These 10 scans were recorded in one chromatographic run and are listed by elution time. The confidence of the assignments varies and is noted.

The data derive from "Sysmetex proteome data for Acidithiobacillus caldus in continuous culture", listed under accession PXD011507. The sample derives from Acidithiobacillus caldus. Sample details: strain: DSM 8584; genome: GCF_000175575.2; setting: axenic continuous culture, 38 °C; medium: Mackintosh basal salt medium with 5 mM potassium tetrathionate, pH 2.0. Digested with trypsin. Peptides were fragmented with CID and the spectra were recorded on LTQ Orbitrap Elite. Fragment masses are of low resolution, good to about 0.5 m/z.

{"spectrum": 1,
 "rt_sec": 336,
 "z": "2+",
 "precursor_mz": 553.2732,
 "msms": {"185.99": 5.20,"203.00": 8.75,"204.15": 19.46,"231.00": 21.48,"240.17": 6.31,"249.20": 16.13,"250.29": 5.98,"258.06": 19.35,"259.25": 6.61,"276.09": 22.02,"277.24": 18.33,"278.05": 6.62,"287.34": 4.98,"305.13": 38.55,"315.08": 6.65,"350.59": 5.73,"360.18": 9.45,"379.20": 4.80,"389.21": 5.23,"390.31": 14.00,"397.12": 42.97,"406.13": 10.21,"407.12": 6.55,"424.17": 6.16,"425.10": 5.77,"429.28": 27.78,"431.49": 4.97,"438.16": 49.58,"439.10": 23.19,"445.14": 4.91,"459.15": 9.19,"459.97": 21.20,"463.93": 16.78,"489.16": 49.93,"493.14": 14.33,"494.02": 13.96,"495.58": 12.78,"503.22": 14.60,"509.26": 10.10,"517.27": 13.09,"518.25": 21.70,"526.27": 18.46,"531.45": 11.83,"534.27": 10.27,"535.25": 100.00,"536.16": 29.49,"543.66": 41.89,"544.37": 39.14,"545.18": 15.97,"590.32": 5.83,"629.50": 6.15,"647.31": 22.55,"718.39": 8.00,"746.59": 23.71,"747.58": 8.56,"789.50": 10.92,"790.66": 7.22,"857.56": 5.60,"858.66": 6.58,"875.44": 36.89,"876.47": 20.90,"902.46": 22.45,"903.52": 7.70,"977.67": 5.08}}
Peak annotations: 204.15: y2, 390.31: y4, 518.25: y5, 647.31: y6, 875.44: y8, 438.16: y8++, 231.00: b2, 360.18: b3, 459.15: b4, 902.46: b8, 857.56: y8-H2O, 203.00: a2, 544.37: prec-H2O++, 876.47: y8 M+1, 903.52: b8 M+1
First choice: TEEVEKGEGK
Match probability: 0.95
Explained intensity: 28%
Backbone bonds with an ion: 6 of 9
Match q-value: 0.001

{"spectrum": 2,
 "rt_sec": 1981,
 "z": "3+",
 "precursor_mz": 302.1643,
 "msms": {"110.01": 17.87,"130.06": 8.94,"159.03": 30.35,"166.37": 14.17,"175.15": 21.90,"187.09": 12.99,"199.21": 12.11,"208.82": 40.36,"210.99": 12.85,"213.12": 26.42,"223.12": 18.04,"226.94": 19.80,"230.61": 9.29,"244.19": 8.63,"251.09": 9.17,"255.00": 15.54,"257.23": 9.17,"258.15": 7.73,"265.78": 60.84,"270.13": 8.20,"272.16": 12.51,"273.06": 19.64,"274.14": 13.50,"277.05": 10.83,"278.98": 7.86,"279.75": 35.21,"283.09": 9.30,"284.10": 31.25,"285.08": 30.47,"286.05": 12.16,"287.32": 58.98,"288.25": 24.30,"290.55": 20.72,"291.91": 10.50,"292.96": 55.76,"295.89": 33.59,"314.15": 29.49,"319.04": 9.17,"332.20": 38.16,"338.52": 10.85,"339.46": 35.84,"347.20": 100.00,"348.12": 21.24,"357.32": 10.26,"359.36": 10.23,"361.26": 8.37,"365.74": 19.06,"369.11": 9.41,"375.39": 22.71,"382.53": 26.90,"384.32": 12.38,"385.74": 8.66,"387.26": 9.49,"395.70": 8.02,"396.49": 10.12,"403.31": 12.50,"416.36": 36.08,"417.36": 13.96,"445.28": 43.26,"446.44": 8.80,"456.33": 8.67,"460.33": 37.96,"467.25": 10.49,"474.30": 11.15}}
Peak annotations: 175.15: y1, 347.20: y3, 460.33: y4, 287.32: y5++, 384.32: y7++, 332.20: b3, 445.28: b4, 223.12: b4++, 279.75: b5++, 365.74: b7++, 272.16: y2-H2O, 278.98: y5-NH3++, 314.15: b3-H2O, 446.44: b4 M+1
First choice: HGHLLGDR
Match probability: 0.90
Explained intensity: 33%
Backbone bonds with an ion: 5 of 7
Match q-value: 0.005

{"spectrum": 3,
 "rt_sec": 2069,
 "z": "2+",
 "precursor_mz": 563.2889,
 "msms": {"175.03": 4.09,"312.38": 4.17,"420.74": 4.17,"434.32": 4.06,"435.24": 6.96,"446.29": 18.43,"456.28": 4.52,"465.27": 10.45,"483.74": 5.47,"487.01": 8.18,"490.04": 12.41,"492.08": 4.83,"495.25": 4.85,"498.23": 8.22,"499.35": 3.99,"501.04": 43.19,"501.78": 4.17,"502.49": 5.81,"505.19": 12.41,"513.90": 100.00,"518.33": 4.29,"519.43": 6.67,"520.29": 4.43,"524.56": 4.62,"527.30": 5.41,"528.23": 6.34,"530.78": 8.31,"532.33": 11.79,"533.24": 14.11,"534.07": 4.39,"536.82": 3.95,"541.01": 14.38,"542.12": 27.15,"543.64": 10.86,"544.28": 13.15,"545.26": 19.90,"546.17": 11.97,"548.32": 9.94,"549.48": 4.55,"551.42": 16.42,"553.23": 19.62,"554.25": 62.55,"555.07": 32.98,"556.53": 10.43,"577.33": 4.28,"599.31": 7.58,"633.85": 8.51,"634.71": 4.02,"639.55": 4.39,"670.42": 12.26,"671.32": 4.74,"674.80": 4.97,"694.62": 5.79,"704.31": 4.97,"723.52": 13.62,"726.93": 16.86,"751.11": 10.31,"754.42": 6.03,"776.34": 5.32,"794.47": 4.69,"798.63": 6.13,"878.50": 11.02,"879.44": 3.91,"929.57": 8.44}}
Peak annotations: 175.03: y1, 498.23: y3, 599.31: y4, 670.42: y5, 929.57: y7, 465.27: y7++, 513.90: y8++, 456.28: b4, 527.30: b5, 554.25: prec-H2O++, 671.32: y5 M+1
First choice: VPMQATWHR
Match probability: 0.98
Explained intensity: 31%
Backbone bonds with an ion: 6 of 8
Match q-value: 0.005

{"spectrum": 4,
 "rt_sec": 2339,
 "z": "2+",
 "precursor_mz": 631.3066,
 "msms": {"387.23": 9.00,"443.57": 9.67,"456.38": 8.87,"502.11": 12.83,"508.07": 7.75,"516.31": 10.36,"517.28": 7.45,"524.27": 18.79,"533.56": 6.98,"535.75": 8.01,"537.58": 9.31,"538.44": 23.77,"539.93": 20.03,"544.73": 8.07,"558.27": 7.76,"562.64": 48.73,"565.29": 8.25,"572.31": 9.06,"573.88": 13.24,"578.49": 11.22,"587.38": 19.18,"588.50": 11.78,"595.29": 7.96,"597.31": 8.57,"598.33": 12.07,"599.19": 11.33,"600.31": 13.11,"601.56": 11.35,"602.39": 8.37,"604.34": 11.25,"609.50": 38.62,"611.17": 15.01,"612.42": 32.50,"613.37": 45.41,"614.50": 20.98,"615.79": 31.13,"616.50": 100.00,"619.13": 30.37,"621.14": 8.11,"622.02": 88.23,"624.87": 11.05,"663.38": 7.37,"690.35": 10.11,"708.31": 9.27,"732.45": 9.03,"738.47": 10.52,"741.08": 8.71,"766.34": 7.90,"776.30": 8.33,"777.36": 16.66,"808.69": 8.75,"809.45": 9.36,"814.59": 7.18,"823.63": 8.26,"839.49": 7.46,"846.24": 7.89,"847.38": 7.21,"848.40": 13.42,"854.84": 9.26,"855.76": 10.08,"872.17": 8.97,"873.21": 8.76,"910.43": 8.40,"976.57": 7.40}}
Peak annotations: 708.31: y6, 839.49: y7, 910.43: y8, 524.27: y9++, 573.88: y10++, 611.17: b6, 622.02: prec-H2O++
First choice: DVHAMGEYALR
Match probability: 0.85
Explained intensity: 16%
Backbone bonds with an ion: 6 of 10
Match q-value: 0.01

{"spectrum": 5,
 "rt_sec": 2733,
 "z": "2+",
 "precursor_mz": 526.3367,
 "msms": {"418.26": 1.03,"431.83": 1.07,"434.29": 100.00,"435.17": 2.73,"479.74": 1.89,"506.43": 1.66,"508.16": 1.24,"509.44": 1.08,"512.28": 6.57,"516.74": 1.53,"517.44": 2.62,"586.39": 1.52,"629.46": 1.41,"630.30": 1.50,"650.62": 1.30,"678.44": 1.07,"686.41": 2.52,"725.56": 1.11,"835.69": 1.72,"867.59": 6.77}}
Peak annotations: no ion series assigned
First choice: not identified

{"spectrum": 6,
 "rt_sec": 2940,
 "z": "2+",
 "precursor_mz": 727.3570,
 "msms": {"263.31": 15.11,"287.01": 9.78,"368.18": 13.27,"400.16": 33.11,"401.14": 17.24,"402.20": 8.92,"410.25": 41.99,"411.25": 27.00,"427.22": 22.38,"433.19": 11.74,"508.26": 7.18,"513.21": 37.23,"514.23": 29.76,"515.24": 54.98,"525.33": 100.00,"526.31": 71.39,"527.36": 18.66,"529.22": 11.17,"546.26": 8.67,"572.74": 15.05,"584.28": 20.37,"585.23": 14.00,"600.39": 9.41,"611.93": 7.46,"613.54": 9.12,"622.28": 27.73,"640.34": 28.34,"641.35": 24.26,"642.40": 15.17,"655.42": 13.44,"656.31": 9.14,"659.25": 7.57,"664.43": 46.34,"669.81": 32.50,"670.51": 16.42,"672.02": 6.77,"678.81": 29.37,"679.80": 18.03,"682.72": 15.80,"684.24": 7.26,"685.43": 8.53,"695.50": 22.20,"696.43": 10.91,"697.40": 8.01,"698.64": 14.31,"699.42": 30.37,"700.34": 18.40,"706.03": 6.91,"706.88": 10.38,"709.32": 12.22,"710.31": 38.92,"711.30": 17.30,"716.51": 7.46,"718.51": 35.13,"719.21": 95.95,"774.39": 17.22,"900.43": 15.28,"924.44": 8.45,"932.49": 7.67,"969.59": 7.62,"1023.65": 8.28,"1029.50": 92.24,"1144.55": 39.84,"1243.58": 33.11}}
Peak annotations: no ion series assigned
First choice: no confident match

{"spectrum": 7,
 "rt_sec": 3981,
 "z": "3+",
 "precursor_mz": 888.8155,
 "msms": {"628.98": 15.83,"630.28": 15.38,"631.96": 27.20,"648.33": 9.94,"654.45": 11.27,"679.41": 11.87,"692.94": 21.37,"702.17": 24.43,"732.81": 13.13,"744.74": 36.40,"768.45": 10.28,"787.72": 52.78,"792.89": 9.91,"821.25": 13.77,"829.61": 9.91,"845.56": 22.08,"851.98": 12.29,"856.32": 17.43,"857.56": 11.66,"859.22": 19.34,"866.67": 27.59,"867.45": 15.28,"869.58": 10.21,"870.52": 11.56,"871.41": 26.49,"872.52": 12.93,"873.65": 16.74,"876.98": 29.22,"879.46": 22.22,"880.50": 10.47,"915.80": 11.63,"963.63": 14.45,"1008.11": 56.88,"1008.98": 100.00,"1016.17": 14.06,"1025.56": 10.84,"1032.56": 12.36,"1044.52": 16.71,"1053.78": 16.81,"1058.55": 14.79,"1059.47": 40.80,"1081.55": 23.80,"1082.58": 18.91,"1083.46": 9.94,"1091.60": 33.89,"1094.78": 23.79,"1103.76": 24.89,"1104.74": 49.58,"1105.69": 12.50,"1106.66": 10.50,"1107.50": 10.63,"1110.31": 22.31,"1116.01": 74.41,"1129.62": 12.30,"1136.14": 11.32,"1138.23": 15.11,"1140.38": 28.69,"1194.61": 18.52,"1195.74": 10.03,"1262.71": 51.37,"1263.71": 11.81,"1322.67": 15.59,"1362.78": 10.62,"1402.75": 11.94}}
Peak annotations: 963.63: y10, 1094.78: y11, 1262.71: y13, 631.96: y13++, 787.72: y16++, 1091.60: b10, 1402.75: b13, 702.17: b13++, 915.80: b18++, 1053.78: b20++, 1110.31: b21++, 654.45: y7-H2O, 1263.71: y13 M+1
First choice: VIHEQIQSGVPTIPAMGAYLINAGGK
Match probability: 0.90
Explained intensity: 23%
Backbone bonds with an ion: 7 of 25
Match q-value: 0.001

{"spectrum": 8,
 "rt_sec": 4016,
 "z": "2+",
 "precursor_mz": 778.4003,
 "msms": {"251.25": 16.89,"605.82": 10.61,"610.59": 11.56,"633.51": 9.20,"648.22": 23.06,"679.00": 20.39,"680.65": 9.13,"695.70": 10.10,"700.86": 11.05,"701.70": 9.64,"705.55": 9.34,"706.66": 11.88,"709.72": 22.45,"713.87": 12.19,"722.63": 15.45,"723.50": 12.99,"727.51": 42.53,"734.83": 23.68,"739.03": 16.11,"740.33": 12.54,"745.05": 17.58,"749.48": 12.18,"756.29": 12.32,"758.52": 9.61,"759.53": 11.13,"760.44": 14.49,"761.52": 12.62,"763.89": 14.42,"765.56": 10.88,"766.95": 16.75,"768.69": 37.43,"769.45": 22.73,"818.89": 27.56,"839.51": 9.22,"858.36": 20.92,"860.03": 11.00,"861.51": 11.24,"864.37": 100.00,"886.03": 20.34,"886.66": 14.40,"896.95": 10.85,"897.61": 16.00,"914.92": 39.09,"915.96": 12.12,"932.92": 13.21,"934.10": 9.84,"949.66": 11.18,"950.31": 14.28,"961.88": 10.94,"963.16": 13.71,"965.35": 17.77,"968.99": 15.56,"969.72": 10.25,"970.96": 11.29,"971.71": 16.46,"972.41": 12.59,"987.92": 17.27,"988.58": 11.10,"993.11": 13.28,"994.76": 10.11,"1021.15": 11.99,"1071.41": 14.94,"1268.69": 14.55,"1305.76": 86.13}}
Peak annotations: no ion series assigned
First choice: none found

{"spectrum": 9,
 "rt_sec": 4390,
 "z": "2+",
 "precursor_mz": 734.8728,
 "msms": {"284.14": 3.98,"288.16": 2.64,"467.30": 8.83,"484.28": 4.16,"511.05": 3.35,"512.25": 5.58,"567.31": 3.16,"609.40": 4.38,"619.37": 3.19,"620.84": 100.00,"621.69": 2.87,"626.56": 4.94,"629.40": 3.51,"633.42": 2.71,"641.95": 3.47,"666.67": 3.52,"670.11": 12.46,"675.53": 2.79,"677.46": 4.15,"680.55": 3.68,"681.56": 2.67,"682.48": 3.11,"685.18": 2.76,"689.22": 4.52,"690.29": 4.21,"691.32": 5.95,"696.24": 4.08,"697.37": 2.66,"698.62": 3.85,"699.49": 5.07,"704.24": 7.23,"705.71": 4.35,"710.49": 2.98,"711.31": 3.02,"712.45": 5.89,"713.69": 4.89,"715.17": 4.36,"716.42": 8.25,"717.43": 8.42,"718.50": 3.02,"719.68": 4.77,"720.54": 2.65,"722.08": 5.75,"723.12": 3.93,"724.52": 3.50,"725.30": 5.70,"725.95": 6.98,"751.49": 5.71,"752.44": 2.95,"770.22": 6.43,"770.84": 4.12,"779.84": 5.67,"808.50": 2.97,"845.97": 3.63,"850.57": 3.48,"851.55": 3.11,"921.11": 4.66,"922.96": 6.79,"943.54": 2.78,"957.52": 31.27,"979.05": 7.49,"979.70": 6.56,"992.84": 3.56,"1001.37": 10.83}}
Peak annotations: no ion series assigned
First choice: no confident match

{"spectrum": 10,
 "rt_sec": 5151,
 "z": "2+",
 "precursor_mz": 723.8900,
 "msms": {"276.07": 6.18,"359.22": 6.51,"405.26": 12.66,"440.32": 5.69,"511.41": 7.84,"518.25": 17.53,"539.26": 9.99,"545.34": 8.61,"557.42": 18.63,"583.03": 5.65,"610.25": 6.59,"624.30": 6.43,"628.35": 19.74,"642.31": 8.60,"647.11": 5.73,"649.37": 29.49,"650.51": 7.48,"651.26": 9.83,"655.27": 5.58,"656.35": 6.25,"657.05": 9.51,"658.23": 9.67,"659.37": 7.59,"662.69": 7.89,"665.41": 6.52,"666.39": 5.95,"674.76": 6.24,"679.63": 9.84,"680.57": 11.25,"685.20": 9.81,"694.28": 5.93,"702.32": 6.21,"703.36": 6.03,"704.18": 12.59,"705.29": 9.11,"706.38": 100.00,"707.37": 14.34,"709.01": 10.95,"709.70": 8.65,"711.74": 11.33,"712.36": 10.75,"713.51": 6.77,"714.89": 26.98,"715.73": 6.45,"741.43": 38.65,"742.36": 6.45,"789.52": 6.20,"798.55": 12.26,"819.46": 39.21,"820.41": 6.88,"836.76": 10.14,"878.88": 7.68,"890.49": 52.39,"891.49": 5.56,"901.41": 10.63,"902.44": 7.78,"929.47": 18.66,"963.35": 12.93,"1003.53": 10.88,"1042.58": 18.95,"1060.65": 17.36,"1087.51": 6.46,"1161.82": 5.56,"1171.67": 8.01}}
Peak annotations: no ion series assigned
First choice: unknown